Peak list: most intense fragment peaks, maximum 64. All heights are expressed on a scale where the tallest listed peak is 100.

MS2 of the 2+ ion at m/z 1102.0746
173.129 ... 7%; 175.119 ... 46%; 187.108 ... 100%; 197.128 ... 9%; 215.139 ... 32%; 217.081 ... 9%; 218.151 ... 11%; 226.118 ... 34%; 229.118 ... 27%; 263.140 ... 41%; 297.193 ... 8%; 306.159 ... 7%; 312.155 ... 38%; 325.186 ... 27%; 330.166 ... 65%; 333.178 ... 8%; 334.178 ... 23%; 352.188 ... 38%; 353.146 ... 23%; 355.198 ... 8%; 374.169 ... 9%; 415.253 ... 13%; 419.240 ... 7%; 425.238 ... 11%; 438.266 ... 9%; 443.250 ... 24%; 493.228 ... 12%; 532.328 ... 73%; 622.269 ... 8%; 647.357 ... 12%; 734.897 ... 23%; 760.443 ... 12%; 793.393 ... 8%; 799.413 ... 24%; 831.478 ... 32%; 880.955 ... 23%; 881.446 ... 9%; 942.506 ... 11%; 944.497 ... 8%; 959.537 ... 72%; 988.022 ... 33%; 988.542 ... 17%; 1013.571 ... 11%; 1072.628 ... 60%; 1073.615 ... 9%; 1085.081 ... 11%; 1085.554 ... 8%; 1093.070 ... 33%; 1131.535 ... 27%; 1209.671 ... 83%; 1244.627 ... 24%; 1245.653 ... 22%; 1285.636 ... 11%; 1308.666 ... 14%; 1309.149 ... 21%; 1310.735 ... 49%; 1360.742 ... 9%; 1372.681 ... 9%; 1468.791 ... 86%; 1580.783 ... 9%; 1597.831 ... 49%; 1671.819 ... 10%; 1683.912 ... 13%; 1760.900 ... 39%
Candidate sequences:
  IDTLYEGTTHIQALDLLMR (99%)
PTMs: none
Formula: C97H159N25O31S
Theoretical neutral mass: 2202.1355 Da
Intensity explained: 68%
Backbone bonds with an ion: 16 of 18
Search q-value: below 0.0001
Protein: Acyl-CoA dehydrogenase (MXAN_0422, Q1DF80)
Position in protein: 443-461
Protein's organism: Myxococcus xanthus
Observed mass: 2202.135 Da
Order not fixed by the main ion series: I1-D2, G7-T8
Annotation: [(175.12, "y1"), (306.16, "y2"), (419.24, "y3"), (532.33, "y4"), (647.36, "y5"), (760.44, "y6"), (831.48, "y7"), (959.54, "y8"), (1072.63, "y9"), (1209.67, "y10"), (1310.74, "y11"), (1468.79, "y13"), (734.90, "y13 2+"), (1597.83, "y14"), (799.41, "y14 2+"), (1760.90, "y15"), (880.96, "y15 2+"), (988.02, "y17 2+"), (229.12, "b2"), (330.17, "b3"), (443.25, "b4"), (1131.54, "b10"), (1244.63, "b11"), (1372.68, "b12"), (1671.82, "b15"), (942.51, "y8-NH3"), (1580.78, "y14-NH3"), (312.16, "b3-H2O"), (425.24, "b4-H2O"), (415.25, "a4"), (1093.07, "precursor-H2O 2+"), (197.13, "internal TL-H2O"), (215.14, "internal TL"), (217.08, "internal DT"), (493.23, "internal DTLY")]

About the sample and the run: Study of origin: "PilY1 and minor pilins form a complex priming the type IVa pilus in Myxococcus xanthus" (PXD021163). Sample source (organism): Myxococcus xanthus DK 1622. Conditions of this sample: strain: DK1622 derivative. Peptides were generated by digestion with trypsin. The instrument was Q Exactive.